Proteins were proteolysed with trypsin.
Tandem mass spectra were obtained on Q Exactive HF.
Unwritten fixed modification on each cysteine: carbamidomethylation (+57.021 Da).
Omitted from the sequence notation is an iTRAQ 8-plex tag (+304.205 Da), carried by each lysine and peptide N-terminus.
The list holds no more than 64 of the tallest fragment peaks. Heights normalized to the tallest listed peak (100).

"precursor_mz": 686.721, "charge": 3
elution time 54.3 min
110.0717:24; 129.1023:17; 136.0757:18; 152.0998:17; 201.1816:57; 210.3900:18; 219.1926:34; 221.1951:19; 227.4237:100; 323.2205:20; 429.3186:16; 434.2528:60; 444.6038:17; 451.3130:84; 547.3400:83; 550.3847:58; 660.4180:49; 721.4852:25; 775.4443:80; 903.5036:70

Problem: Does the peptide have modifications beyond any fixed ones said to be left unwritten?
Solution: No, none.

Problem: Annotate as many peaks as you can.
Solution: y1 +K at 451.3130, y2 +V at 550.3847, b1 +E at 434.2528, b2 +I at 547.3400, b3 +L at 660.4180, b4 +D at 775.4443, b5 +Q at 903.5036

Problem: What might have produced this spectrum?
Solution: EILDQFTEEVVK, probability 0.99